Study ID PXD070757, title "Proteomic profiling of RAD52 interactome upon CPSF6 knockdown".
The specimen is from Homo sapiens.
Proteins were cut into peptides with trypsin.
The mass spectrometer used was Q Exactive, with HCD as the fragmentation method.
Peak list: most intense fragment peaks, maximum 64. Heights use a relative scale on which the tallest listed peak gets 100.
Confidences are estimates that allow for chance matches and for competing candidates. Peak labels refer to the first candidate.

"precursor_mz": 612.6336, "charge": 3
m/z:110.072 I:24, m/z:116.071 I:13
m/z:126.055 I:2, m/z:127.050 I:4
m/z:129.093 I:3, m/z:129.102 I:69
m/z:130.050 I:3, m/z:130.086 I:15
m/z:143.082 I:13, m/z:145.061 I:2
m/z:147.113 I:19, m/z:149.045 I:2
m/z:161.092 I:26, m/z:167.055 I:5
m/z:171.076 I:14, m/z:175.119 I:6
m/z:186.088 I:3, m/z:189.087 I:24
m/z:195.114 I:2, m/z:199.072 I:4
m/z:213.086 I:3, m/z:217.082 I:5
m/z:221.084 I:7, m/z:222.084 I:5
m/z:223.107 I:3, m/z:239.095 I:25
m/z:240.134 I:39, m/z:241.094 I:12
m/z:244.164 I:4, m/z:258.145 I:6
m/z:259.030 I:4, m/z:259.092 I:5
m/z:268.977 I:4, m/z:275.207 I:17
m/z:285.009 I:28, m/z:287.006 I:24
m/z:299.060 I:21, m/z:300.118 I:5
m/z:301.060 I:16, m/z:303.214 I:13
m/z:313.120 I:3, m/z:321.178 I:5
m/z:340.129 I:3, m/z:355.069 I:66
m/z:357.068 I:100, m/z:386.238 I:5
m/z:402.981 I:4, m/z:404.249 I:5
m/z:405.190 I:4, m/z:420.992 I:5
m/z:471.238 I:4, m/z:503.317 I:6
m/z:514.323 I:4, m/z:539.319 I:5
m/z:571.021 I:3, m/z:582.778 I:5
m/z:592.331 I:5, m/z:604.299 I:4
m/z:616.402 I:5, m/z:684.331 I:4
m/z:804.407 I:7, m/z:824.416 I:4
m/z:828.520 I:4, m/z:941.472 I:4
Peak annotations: 147.113 (y1) | 275.207 (y2) | 404.249 (y3) | 503.317 (y4) | 616.402 (y5) | 189.087 (b2) | 129.102 (y1-H2O) | 130.086 (y1-NH3) | 386.238 (y3-H2O) | 171.076 (b2-H2O) | 300.118 (b3-H2O) | 161.092 (a2)
Peptide call: TSEEEKNGSEELVEKK (fairly high)
Mods: none; Precursor error: -0.4 ppm; Explained intensity: 27%; Bond coverage: 6 of 15; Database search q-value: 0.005; Protein match: Integrin-linked kinase-associated serine/threonine phosphatase 2C (ILKAP, Q9H0C8); Neutral mass: 1834.879 Da; Residues the ladder does not order: T1-S2, E3-E11